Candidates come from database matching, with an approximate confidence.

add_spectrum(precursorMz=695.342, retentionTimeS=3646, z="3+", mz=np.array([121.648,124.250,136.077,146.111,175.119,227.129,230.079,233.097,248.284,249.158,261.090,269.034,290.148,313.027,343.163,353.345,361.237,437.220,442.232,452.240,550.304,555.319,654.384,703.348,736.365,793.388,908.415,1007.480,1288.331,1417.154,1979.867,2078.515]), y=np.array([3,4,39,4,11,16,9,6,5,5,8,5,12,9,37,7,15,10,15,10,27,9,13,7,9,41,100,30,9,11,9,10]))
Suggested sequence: NDIVLVMEYVDGGELFDR (confident)
Mods: none
Elemental formula: C92H142N22O31S
Explained intensity: 74%
Bonds covered: 13 of 17
Protein: Myosin light chain kinase family member 4 (MYLK4, Q86YV6)
Neutral mass: 2083.004 Da
Order taken from the database: N1-D2, M7-Y9, G13-E14
Ions assigned: y1+ = 175.119; y2+ = 290.148; y3+ = 437.220; y4+ = 550.304; y6+ = 736.365; y7+ = 793.388; y8+ = 908.415; y9+ = 1007.480; b2+ = 230.079; b3+ = 343.163; b4+ = 442.232; b5+ = 555.319; b6+ = 654.384; ME-CO internal = 233.097; ME internal = 261.090; imm Y = 136.077

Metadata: Species: Homo sapiens. For digestion, trypsin was used. For these spectra the fragmentation method was HCD.